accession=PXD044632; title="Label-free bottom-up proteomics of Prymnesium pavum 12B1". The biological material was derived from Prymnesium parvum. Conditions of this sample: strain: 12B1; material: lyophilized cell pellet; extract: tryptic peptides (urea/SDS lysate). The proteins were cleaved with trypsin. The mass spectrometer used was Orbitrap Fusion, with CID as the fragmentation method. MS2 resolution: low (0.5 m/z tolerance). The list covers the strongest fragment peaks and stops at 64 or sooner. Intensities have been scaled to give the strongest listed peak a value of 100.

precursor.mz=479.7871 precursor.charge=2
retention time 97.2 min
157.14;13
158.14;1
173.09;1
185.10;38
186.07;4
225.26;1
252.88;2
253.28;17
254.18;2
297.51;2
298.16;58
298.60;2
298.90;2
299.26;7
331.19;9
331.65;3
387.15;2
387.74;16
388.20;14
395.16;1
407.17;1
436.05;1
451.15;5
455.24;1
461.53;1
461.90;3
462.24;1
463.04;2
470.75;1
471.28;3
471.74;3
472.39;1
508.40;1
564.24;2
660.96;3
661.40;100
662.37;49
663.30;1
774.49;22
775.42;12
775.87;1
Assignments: [(451.15, "y3"), (661.40, "y5"), (331.19, "y5++"), (774.49, "y6"), (387.74, "y6++"), (185.10, "b2"), (298.16, "b3"), (157.14, "a2 or y1-H2O"), (662.37, "y5 13C"), (775.42, "y6 13C")]
Likeliest peptide: ALLPLFER [confident, 99%]
Modifications: none; Chemical formula: C46H75N11O11; Theoretical neutral mass: 957.5648 Da; Matched intensity: 78%; Bond coverage: 3 of 7; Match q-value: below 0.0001; Observed mass: 957.560 Da; Stretches of unproven order: A1-L2, P4-L5, F6-R8